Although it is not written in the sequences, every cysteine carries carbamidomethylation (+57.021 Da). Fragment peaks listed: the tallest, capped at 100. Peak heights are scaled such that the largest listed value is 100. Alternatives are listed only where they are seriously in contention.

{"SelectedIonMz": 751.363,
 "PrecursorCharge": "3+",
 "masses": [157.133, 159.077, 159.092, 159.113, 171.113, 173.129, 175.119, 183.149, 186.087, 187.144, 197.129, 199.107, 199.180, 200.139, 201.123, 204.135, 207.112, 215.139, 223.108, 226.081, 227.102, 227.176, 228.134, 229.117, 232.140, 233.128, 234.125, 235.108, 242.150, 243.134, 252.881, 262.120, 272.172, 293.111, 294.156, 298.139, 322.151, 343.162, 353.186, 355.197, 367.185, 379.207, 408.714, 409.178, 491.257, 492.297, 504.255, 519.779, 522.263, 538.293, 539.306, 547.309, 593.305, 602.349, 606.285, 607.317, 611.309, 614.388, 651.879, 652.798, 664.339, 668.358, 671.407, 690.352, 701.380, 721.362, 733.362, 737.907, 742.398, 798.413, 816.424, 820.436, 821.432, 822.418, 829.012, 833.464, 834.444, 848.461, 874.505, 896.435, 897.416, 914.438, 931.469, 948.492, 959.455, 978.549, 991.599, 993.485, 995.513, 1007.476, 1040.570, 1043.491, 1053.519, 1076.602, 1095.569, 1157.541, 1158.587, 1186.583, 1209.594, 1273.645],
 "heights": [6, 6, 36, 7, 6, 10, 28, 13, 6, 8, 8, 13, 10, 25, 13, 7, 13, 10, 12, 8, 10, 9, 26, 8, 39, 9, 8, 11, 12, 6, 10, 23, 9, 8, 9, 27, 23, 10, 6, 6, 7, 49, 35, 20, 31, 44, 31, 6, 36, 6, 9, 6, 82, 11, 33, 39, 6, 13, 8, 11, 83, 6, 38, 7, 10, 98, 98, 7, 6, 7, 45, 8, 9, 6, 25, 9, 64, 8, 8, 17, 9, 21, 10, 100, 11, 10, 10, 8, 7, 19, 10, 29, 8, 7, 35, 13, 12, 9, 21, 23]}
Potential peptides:
* [Acetyl]-AAHSLAASYENFNLNDIFGR (prob. 0.99)
Modified residues: acetylation on the N-terminus | Molecular formula: C100H146N28O32 | Calculated mass: 2251.0658 Da | Matched intensity: 62% | Backbone bonds with an ion: 16 of 19 | Source protein: Proteasome subunit beta (NEMVEDRAFT_v1g173323, A7SQV3) | Protein positions: 2-21 | Organism: Nematostella vectensis | Neutral mass: 2251.067 Da
Assigned peaks:
* 175.119 = y1
* 232.140 = y2
* 379.207 = y3
* 492.297 = y4
* 607.317 = y5
* 721.362 = y6
* 834.444 = y7
* 948.492 = y8
* 1095.569 = y9
* 1209.594 = y10
* 322.151 = b3
* 409.178 = b4
* 522.263 = b5
* 593.305 = b6
* 664.339 = b7
* 914.438 = b9
* 1043.491 = b10
* 1157.541 = b11
* 652.798 = b12++
* 816.424 = y7-H2O
* 931.469 = y8-NH3
* 504.255 = b5-H2O
* 733.362 = b8-H2O
* 367.185 = b8-H2O++
* 896.435 = b9-H2O
* 294.156 = a3
* 159.077 = int. AS
* 173.129 = int. SL-CO
* 200.139 = int. NL-CO
* 201.123 = int. SL
* 228.134 = int. NL
* 229.117 = int. DI
* 234.125 = int. NF-CO
* 262.120 = int. NF
* 293.111 = int. YE
* 343.162 = int. LND

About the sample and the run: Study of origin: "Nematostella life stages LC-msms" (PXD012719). organism=Nematostella vectensis. Enzyme used for proteolysis: trypsin. Instrument: Q Exactive. Processing: isotope clusters collapsed and converted to charge 1; other peaks left as measured.